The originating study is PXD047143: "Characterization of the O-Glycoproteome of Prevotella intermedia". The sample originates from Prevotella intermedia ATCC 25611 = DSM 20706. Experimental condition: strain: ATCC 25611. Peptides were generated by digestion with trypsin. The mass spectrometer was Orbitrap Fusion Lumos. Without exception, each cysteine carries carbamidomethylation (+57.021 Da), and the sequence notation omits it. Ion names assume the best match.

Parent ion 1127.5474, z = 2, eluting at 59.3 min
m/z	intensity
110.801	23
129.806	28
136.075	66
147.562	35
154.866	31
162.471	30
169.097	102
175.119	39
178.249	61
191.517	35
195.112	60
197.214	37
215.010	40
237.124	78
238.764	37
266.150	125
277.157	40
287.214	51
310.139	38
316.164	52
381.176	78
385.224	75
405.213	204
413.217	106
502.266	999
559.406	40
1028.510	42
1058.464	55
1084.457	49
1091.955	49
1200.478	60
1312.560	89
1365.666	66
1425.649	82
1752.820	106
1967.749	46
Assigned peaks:
immonium Y	136.075
int PA	169.097
int PP	195.112
y2	237.124
int PPA	266.150
b2	277.157
int DPP	310.139
int PAF	316.164
int DPPA	381.176
y4	405.213
int PPAF	413.217
y5	502.266
b9	1084.457
b11	1312.560
b12	1425.649
b15	1752.820
Peptide: YLDDNDGKYDLIVLDPPAFA
Conf.: 0.90
Also possible: none found
Monoisotopic mass: 2253.0841 Da | Error: -1.7 ppm | Termini: one end was not made by the enzyme | Order not shown by the fragments: Y1-L2, D3-Y9, D10-L11, V13-D15, P17-A18, F19-A20